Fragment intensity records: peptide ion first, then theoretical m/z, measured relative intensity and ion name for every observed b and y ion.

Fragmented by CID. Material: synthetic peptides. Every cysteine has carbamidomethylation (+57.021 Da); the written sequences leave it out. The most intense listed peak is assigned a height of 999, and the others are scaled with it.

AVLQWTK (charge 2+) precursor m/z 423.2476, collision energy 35
147.113,20 = y1
171.113,261 = b2
248.160,34 = y2
284.197,59 = b3
338.195,167 = y5++
387.729,20 = y6++
412.255,32 = b4
434.240,55 = y3
562.298,170 = y4
598.335,24 = b5
675.382,999 = y5
699.382,48 = b6
774.451,10 = y6

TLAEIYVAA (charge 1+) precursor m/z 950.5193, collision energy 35
415.219,17 = b4
423.224,16 = y4
528.303,88 = b5
536.308,27 = y5
665.350,17 = y6
691.366,265 = b6
736.388,21 = y7
790.435,918 = b7
849.472,8 = y8
861.472,999 = b8

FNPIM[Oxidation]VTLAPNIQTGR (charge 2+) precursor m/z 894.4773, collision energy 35
262.119,2 = b2
333.188,19 = y3
359.171,13 = b3
461.247,44 = y4
472.255,21 = b4
485.277,2 = y9++
574.331,15 = y5
585.336,8 = y11++
619.291,36 = b5
658.853,21 = y12++
688.374,119 = y6
715.395,5 = y13++
718.359,151 = b6
763.922,733 = y14++
785.426,999 = y7
819.407,77 = b7
820.943,30 = y15++
856.464,690 = y8
932.491,234 = b8
969.548,179 = y9
1003.528,451 = b9
1070.595,295 = y10
1100.581,4 = b10
1169.664,114 = y11
1214.624,4 = b11
1316.699,110 = y12
1327.708,40 = b12
1429.783,8 = y13
1455.766,12 = b13
1526.836,11 = y14
1556.814,13 = b14
1613.836,8 = b15
1640.879,1 = y15

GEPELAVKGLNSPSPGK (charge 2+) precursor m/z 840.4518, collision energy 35
284.124,12 = b3
301.187,82 = y3
388.219,14 = y4
400.219,3 = y8++
413.167,18 = b4
441.240,2 = b9++
485.272,55 = y5
526.251,48 = b5
542.311,13 = y11++
572.304,75 = y6
577.830,12 = y12++
597.288,133 = b6
598.320,20 = b12++
634.372,125 = y13++
686.347,82 = y7
690.362,4 = b14++
696.356,204 = b7
698.893,14 = y14++
738.888,62 = b15++
747.420,999 = y15++
767.399,23 = b16++
799.431,82 = y8
811.941,15 = y16++
824.451,27 = b8
856.452,485 = y9
881.473,22 = b9
984.547,351 = y10
994.557,72 = b10
1083.616,222 = y11
1108.600,81 = b11
1154.653,211 = y12
1195.632,66 = b12
1267.737,47 = y13
1292.684,9 = b13
1379.717,106 = b14
1396.779,13 = y14
1476.769,5 = b15
1493.832,14 = y15
1533.791,15 = b16

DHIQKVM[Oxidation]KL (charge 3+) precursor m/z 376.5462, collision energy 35
127.050,1 = b2++
132.102,34 = y1
204.120,1 = y3++
253.093,561 = b2
253.654,168 = y4++
260.197,29 = y2
311.669,43 = b5++
317.701,61 = y5++
361.203,165 = b6++
366.177,149 = b3
381.731,15 = y6++
407.232,133 = y3
434.721,29 = b7++
438.273,999 = y7++
494.236,76 = b4
498.768,610 = b8++
506.301,146 = y4
622.331,54 = b5
634.396,48 = y5
721.399,7 = b6
762.454,16 = y6
868.435,6 = b7

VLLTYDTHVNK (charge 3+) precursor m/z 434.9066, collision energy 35
131.081,1 = y2++
147.113,6 = y1
213.160,106 = b2
249.145,8 = y4++
261.156,8 = y2
299.669,22 = y5++
326.244,17 = b3
357.182,23 = y6++
360.224,8 = y3
427.292,16 = b4
438.714,5 = y7++
472.248,6 = b8++
489.238,125 = y8++
521.782,12 = b9++
545.780,999 = y9++
578.803,2 = b10++
590.355,6 = b5
598.331,4 = y5
602.322,102 = y10++
705.382,7 = b6
713.358,10 = y6
876.421,8 = y7
943.488,1 = b8
977.469,1 = y8
1042.557,1 = b9

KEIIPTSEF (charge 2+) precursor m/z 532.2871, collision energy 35
166.086,45 = y1
258.145,23 = b2
291.186,1 = b5++
295.129,10 = y2
341.710,1 = b6++
371.229,58 = b3
382.161,17 = y3
385.226,2 = b7++
449.748,29 = b8++
483.209,17 = y4
484.313,999 = b4
580.261,960 = y5
581.366,210 = b5
682.413,36 = b6
693.345,50 = y6
769.445,43 = b7
806.429,3 = y7
898.488,172 = b8
935.472,1 = y8

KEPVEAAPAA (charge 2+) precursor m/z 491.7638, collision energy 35
161.092,19 = y2
258.145,762 = y3
292.158,1 = b5++
329.182,157 = y4
355.198,9 = b3
363.195,20 = b7++
400.219,54 = y5
411.721,244 = b8++
447.240,616 = b9++
454.266,97 = b4
529.262,60 = y6
583.309,62 = b5
628.330,4 = y7
654.346,183 = b6
725.383,999 = y8
822.436,30 = b8
854.425,4 = y9
893.473,62 = b9

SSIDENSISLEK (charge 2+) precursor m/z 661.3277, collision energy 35
276.155,119 = y2
288.155,47 = b3
389.239,150 = y3
403.182,182 = b4
476.271,999 = y4
517.754,10 = y9++
532.225,112 = b5
574.296,657 = y10++
589.356,206 = y5
617.812,54 = y11++
646.268,94 = b6
676.388,269 = y6
733.300,65 = b7
790.430,486 = y7
846.384,181 = b8
919.473,400 = y8
933.416,54 = b9
1034.500,984 = y9
1046.500,65 = b10
1147.584,174 = y10
1175.543,157 = b11
1234.616,1 = y11